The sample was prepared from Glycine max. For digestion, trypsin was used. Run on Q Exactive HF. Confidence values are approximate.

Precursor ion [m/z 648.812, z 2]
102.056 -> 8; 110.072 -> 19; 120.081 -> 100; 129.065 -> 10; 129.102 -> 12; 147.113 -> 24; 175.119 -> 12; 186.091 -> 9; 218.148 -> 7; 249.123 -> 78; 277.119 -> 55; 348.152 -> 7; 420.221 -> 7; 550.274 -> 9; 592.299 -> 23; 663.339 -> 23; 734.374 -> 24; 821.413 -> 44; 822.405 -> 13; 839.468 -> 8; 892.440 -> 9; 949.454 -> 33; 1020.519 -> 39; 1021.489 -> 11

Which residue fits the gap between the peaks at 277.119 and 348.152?
That is a gap of 71.033, so it matches alanine (A) (residue mass 71.037).

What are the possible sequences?
FEAGASAATASGTR
Probability: 99%
Could also be: -

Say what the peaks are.
* 102.056 = imm. E
* 120.081 = imm. F
* 129.065 = internal AG
* 175.119 = y1
* 249.123 = a2
* 277.119 = b2
* 348.152 = b3
* 420.221 = y4
* 592.299 = y6
* 663.339 = y7
* 734.374 = y8
* 821.413 = y9
* 892.440 = y10
* 949.454 = y11
* 1020.519 = y12

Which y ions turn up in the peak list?
y1, y4, y6, y7, y8, y9, y10, y11 and y12.

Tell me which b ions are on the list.
b2 and b3.